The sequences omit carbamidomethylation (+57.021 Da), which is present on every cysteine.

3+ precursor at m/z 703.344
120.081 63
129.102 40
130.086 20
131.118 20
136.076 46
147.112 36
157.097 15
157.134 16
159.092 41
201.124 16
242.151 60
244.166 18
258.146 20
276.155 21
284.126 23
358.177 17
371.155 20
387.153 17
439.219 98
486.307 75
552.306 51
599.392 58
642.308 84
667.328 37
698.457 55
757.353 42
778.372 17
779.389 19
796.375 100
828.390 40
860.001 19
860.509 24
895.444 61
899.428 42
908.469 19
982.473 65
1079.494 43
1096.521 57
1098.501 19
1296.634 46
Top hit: LQEEWAAALNSVEDIYEK
Confidence: 99%
Alternatives: none
PTMs: none
Elemental formula: C94H142N22O33
Calculated mass: 2107.0110 Da
Cleavages seen: 13 of 17
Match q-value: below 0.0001
Protein: Methylenetetrahydrofolate reductase (LOC101255258, A0A3Q7IQV2)
Protein positions: 380-397
Neutral mass: 2107.010 Da
Order not shown by the fragments: L1-Q2, E3-A6
Ion assignments: y1-H2O 129.10, y1-NH3 130.09, imm. Y 136.08, y1 147.11, imm. W 159.09, b2 242.15, y2-H2O 258.15, y2 276.16, internal QEE 387.15, y3 439.22, y4 552.31, y5 667.33, b6 757.35, y6-H2O 778.37, y6 796.38, b7 828.39, y7 895.44, b8 899.43, y8 982.47, y9-NH3 1079.49, y9 1096.52

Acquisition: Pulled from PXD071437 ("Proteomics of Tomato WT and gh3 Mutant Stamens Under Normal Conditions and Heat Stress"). Organism: Solanum lycopersicum. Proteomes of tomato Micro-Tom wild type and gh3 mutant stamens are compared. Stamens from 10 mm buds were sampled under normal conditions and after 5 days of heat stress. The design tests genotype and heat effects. Recorded for this sample: strain: Micro-Tom; material: stamens from 10 mm floral buds. Protease for the digest: trypsin. Instrument for these spectra: Q Exactive.